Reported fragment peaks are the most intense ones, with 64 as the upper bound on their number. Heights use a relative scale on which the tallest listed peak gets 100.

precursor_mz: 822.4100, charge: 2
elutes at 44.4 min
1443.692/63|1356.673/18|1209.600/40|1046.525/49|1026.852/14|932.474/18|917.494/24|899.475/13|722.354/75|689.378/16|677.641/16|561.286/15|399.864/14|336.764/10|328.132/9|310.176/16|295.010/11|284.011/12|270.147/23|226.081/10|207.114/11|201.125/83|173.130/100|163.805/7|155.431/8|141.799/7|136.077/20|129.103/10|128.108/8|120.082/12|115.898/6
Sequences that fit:
- TVSFYEDLKNHYK, 0.99
PTMs: none
Chemical formula: C76H110N18O23
Mass error: +3.8 ppm
Intensity explained: 78%
Taxon: Homo sapiens
Order not shown by the fragments: T1-V2, D7-L8, N10-H11, Y12-K13
Fragment ions:
* 120.08 = imm(F)
* 129.10 = y1-18
* 136.08 = imm(Y)
* 173.13 = a2
* 201.13 = b2
* 270.15 = b3-18
* 310.18 = y2
* 561.29 = y4
* 689.38 = y5
* 722.35 = y11^2
* 899.48 = y7-18
* 917.49 = y7
* 1046.53 = y8
* 1209.60 = y9
* 1356.67 = y10
* 1443.69 = y11

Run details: Source species: Homo sapiens. Fragmentation used: HCD.